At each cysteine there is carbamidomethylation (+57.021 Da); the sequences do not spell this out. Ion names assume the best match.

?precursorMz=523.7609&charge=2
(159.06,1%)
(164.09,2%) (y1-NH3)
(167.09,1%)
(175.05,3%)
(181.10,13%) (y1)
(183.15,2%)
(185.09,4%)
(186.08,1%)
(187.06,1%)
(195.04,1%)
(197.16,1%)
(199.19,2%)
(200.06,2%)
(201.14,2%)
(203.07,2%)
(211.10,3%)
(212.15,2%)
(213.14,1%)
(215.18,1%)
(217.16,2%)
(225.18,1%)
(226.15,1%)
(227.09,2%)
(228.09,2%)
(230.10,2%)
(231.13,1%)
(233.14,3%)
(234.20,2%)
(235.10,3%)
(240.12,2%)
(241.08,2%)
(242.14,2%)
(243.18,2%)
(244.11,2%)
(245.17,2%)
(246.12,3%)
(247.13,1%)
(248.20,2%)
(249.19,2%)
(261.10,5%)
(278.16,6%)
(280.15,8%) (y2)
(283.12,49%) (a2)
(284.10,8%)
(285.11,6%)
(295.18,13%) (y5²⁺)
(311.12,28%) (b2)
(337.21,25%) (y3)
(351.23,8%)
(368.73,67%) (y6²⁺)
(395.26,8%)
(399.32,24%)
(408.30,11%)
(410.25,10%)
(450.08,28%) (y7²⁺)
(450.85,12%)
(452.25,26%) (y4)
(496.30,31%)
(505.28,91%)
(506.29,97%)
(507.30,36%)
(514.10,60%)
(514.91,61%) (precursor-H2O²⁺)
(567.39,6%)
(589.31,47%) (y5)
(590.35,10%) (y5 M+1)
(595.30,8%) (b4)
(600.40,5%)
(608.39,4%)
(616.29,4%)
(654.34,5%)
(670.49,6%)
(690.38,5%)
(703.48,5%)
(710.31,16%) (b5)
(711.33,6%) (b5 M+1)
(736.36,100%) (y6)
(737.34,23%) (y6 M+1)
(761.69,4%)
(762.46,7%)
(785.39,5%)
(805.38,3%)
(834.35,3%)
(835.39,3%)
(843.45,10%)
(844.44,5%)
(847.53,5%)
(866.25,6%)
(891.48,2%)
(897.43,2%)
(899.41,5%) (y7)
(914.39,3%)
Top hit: FYFHDGVR[Label:13C(6)] (prob. 99%)
Calculated monoisotopic mass: 1045.5077 Da; Backbone bonds with an ion: 7 of 7; From protein: Importin-5 (IPO5, O00410); Taxon: Homo sapiens

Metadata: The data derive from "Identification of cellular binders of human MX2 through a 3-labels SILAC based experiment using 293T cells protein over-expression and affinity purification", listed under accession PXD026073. Species sampled: Homo sapiens. Experimental condition: strain: 293T; material: cell lysate; extract: streptavidin affinity purification. Proteins were cut into peptides with trypsin. Instrument for these spectra: LTQ Orbitrap Velos. Expect fragment mass errors of up to 0.5 m/z.